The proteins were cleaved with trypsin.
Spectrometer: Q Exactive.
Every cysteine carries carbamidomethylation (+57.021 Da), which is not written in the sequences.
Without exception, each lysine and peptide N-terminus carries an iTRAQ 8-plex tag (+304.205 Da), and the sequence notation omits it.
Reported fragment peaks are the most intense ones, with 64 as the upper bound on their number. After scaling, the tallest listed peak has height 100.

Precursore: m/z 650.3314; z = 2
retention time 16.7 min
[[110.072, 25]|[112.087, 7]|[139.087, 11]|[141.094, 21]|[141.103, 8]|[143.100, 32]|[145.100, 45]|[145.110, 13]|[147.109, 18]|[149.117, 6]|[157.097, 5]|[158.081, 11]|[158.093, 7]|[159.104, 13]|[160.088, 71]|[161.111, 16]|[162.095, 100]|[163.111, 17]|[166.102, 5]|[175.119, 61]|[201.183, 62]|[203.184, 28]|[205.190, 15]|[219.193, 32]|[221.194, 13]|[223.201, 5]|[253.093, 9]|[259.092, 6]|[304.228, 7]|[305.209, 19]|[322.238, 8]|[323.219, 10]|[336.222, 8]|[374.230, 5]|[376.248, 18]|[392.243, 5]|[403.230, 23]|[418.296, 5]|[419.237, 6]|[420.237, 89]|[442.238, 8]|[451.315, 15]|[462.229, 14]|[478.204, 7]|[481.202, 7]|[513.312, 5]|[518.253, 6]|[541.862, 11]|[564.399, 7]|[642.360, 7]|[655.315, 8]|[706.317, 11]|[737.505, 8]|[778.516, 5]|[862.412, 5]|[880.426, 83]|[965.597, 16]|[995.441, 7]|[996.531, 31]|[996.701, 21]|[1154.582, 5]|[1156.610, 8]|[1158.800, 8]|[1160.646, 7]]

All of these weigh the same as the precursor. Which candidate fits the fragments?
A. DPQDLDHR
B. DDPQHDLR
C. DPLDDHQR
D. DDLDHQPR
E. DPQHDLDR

E, sequence DPQHDLDR. Number of matched b and y ions: 4 for A, 4 for B, 3 for C, 3 for D and 6 for E.

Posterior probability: 98%
Assigned peaks: 420.237 = b1, 880.426 = y7, 175.119 = y1, 110.072 = H immonium, 403.230 = y3, 706.317 = internal PQHDLD, 655.315 = y5, 158.093 = y1-NH3, 478.204 = internal PQHD, 112.087 = R-NH3 immonium, 481.202 = internal HDLD, 518.253 = y4, 862.412 = y7-H2O, 392.243 = a1